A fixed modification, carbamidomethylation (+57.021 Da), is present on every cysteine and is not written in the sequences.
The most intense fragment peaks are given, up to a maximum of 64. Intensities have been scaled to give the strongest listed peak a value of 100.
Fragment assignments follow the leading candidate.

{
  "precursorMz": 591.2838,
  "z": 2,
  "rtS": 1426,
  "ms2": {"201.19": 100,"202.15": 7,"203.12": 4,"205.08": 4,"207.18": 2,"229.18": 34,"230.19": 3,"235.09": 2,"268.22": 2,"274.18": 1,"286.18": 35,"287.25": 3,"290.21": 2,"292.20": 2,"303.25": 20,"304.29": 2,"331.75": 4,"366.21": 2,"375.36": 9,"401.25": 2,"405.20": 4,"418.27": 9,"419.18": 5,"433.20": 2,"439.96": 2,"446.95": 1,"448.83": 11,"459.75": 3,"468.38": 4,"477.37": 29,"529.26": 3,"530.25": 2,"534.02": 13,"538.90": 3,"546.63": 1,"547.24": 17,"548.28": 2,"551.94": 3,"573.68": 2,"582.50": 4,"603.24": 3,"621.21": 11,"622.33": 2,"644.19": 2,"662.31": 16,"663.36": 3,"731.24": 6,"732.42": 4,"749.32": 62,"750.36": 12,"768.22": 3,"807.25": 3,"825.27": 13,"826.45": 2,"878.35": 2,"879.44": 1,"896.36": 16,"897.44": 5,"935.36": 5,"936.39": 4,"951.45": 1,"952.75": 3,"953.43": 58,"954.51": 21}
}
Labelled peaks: {"y6": 749.32, "y6 2+": 375.36, "y7": 896.36, "y7 2+": 448.83, "y8": 953.43, "y8 2+": 477.37, "y9 2+": 534.02, "b2": 229.18, "b3": 286.18, "b4": 433.20, "y6-H2O": 731.24, "y8-H2O": 935.36, "a2": 201.19, "a4": 405.20, "y6 isotope": 750.36, "y7 isotope": 897.44, "y8 isotope": 954.51}
Candidate peptides:
  DIGFPYENAR (prob. 99%)
PTMs: none
Explained intensity: 68%
Bonds covered: 4 of 9
Species: Bacillus subtilis
Order taken from the database: P5-R10

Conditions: The sample originates from Bacillus subtilis subsp. subtilis NCIB 3610 = ATCC 6051 = DSM 10. Experimental condition: strain: NCIB 3610; material: pellicle biofilm cells; time: 28 h. Digestion enzyme: trypsin. The technique used to fragment the peptides was HCD. Fragment masses are of low resolution, good to about 0.5 m/z.